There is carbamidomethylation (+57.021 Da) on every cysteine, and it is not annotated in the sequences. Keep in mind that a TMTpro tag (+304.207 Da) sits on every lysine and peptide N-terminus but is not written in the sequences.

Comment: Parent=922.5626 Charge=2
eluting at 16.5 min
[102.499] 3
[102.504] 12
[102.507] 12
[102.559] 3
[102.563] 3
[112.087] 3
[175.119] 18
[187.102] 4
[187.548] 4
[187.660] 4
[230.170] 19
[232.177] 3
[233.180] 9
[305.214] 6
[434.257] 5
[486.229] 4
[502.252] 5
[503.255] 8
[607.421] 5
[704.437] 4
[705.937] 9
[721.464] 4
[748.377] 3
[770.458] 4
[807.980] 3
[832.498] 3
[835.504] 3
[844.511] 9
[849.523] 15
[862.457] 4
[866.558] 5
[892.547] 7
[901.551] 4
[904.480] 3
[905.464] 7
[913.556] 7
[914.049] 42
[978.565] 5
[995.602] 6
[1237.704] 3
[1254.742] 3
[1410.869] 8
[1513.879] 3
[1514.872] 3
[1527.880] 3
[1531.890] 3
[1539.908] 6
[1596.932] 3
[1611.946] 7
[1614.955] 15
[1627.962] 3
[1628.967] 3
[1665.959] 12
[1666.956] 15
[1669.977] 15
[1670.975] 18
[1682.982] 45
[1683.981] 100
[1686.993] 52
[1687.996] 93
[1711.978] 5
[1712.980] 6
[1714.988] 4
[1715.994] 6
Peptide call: EKEQNKR (confidence 99%)
Modified residues: only the fixed ones; Monoisotopic mass: 1843.1097 Da; Mass error: +0.5 ppm; Bond coverage: 6 of 6; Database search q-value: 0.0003; Measured neutral mass: 1843.111 Da; Residues the ladder does not order: none
Explained peaks:
| m/z | ion |
|---|---|
| 914.05 | p-NH3 2+ |
| 175.12 | y1 |
| 849.52 | y4 |
| 705.94 | y6 2+ |
| 1410.87 | y6 |
| 913.56 | p-H2O 2+ |
| 305.21 | cleaved tag |
| 995.60 | b3 |
| 434.26 | b1 |
| 607.42 | y2 |
| 978.57 | y5 |
| 866.56 | b2 |
| 704.44 | y3-NH3 |
| 721.46 | y3 |
| 835.50 | b6 2+ |
| 1237.70 | b5 |
| 832.50 | y4-NH3 |
| 112.09 | immonium R-NH3 |

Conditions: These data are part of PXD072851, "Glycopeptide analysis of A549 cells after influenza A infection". The proteins had been digested by trypsin. Fragmentation type: HCD.